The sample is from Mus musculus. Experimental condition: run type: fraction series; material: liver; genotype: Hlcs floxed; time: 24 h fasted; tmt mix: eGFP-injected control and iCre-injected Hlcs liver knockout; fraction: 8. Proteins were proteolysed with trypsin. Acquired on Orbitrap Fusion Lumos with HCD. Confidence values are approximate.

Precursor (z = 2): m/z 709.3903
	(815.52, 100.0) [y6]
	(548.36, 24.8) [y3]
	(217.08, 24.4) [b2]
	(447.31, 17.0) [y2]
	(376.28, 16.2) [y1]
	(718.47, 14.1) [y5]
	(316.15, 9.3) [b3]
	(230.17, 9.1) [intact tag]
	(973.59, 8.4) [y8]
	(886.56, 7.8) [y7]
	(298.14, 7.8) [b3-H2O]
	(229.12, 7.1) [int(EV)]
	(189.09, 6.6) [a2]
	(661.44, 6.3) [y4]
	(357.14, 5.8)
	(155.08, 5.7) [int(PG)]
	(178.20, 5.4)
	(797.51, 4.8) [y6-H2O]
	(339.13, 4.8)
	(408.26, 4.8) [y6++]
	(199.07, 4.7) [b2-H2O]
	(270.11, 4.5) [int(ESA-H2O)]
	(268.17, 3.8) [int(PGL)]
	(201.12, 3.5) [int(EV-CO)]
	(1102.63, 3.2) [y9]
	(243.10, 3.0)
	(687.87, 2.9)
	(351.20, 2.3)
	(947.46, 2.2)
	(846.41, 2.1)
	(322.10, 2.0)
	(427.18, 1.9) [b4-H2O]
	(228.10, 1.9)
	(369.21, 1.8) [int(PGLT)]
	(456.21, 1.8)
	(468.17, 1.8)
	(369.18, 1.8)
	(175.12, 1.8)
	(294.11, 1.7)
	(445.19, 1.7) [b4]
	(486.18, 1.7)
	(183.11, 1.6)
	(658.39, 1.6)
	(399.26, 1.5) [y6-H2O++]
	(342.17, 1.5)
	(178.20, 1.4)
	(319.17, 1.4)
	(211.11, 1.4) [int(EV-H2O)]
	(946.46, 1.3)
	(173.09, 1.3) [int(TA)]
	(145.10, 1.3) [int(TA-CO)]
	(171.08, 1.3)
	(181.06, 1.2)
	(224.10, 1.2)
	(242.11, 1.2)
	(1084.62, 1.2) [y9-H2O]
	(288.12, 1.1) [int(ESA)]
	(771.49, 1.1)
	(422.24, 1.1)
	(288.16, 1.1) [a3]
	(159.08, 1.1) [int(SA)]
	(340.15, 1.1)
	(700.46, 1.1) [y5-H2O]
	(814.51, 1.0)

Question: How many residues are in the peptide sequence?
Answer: 12 residues in total.

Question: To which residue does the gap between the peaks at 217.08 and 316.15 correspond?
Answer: The distance between the peaks is 99.07, which fits the residue mass of valine (V), 99.07.

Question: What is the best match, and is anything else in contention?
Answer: {"SEVESAPGLTAK[+229.1629]": "99%"}

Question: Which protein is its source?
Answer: Protein Hook homolog 2 (Hook2, Q7TMK6), residues 225 to 236.

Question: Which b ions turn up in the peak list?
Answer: b2, b3 and b4.

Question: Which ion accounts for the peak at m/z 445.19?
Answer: m/z 445.19 is assigned as b4, that is, the first 4 residues (SEVE), charge 1+.

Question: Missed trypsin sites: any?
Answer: No, none.